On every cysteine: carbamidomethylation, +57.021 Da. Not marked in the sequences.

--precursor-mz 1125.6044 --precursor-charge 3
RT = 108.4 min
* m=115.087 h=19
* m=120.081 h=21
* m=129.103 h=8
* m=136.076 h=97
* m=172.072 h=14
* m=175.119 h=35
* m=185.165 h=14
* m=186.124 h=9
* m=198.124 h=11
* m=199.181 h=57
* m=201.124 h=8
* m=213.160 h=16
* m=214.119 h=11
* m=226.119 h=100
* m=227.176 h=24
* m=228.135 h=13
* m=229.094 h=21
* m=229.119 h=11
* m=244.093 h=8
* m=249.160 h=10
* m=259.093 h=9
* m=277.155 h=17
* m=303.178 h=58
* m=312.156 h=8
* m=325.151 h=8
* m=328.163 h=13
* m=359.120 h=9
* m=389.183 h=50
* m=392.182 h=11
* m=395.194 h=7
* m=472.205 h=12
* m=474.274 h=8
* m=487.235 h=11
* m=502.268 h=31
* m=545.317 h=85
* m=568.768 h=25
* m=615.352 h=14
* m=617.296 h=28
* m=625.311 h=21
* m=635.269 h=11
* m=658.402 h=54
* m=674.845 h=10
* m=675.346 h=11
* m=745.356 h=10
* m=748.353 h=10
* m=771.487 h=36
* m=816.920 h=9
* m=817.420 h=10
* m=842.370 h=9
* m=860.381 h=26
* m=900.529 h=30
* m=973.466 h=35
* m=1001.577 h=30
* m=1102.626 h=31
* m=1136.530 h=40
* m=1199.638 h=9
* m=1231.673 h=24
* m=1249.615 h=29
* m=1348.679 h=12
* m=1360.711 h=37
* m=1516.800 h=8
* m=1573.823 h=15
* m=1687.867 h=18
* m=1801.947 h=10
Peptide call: LLPQYLDQDLYIVINGGVEETTELLK(gg)QR - 99%
Modified residues: a diglycine remnant of ubiquitin on K26
Molecular formula: C151H244N38O49
Calculated monoisotopic mass: 3373.7769 Da
Precursor mass error: +4.3 ppm
Protein: Aldehyde dehydrogenase family 3 member A2 (ALDH3A2, P51648)
Protein's organism: Homo sapiens
Stretches of unproven order: P3-Y5, L6-L10, Y11-I14, G17-V18
What each peak is:
Y immonium: 136.076
int NG: 172.072
y1: 175.119
int IV-CO: 185.165
int PQ-CO: 198.124
a2: 199.181
int LD-CO: 201.124
int IV: 213.160
int GGV: 214.119
int PQ: 226.119
b2: 227.176
int IN: 228.135
int NGG: 229.094
int LD: 229.119
int DQ: 244.093
int YL-CO: 249.160
int EE: 259.093
int YL: 277.155
y2: 303.178
int NGGV: 328.163
int DQD: 359.120
int PQY: 389.183
int YLD: 392.182
int LDQD: 472.205
int LPQY: 502.268
y3: 545.317
b5: 615.352
int PQYLD: 617.296
y4: 658.402
int PQYLDQ: 745.356
y5: 771.487
y6: 900.529
y7: 1001.577
y8: 1102.626
b10: 1199.638
y9: 1231.673
y10: 1360.711
y12: 1516.800
y13: 1573.823
y14: 1687.867

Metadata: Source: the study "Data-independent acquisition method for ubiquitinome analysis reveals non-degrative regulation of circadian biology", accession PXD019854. The sample analysed here came from Homo sapiens. Sample details: strain: U2OS; material: cells; treatment: MG132 (proteasome inhibitor); dose: 10 µM; time: 4 h; medium: DMEM with 10% fetal bovine serum; extract: diGly (K-ε-GG) antibody enrichment; fraction: pool P1. Digestion: trypsin. Instrument = Q Exactive; fragmentation = HCD.